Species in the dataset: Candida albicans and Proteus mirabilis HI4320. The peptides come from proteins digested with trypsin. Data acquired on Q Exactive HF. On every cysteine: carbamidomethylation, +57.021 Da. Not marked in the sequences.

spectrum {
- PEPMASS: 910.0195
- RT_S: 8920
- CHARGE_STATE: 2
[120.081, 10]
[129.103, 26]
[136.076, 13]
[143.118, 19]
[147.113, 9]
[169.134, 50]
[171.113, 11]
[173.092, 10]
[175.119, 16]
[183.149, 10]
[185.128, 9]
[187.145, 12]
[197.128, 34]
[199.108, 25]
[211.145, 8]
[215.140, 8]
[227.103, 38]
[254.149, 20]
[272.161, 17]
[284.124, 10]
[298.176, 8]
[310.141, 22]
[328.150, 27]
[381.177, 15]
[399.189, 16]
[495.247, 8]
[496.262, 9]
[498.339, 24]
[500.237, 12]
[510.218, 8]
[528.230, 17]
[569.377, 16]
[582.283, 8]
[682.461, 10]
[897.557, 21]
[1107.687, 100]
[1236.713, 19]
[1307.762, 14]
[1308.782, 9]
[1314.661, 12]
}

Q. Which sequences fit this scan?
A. IAPETAEPISQLAPLLR
Assignment confidence: firm

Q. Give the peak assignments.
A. 1107.69 y10+, 328.15 internal PET, 498.34 y4+, 310.14 internal PET-H2O, 897.56 y8+, 528.23 internal PETAE, 399.19 internal APET, 175.12 y1+, 569.38 y5+, 1307.76 y12+, 682.46 y6+, 185.13 b2+, 298.18 internal PIS